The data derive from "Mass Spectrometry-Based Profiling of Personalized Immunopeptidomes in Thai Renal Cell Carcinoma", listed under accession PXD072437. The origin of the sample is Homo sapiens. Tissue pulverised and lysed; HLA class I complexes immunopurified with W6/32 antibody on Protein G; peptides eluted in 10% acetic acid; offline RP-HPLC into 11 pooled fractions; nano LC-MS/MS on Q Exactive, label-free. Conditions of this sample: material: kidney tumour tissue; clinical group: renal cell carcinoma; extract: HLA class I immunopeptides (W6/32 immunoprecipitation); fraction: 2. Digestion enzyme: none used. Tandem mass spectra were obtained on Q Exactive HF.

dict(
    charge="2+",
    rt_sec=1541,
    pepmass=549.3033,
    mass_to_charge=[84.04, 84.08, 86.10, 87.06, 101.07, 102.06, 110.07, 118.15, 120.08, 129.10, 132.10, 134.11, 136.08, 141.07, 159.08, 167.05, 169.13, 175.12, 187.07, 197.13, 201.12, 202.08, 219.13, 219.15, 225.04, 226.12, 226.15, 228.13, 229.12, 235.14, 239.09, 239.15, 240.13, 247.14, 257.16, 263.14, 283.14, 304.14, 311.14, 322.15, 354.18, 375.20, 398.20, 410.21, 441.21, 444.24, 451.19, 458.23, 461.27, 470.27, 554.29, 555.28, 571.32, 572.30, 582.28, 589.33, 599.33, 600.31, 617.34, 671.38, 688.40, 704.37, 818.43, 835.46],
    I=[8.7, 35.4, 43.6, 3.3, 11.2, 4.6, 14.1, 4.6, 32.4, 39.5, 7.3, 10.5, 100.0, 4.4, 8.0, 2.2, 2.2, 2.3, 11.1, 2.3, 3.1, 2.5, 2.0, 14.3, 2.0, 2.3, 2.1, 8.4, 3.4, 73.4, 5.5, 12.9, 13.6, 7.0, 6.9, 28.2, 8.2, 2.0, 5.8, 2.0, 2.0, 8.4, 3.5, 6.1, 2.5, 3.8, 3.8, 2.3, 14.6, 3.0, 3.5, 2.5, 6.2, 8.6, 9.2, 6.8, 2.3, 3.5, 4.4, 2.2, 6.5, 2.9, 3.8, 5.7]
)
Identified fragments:
immonium Q-NH3 84.04
immonium K-NH3 84.08
immonium L/I 86.10
immonium N 87.06
immonium Q 101.07
immonium F 120.08
y1 132.10
immonium Y 136.08
y2-H2O 201.12
int. NS 202.08
y2 219.13
int. FV-CO 219.15
int. VQ 228.13
a2 235.14
int. FV 247.14
int. QK 257.16
b2 263.14
int. YF-CO 283.14
int. YF 311.14
int. FVQ 375.20
b3 410.21
y4-NH3 444.24
int. QKNS 458.23
y4 461.27
int. VQKN 470.27
y5-H2O 571.32
y5-NH3 572.30
y5 589.33
y6-NH3 671.38
y6 688.40
y7-NH3 818.43
y7 835.46
First choice: VYFVQKNSL (prob. 99%)
Mods: none | Elemental formula: C52H80N12O14 | Calculated monoisotopic mass: 1096.5917 Da | Intensity explained: 71% | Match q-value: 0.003 | Protein: SEC14-like protein 1 (SEC14L1, Q92503) | Taxon: Homo sapiens | Precursor neutral mass: 1096.592 Da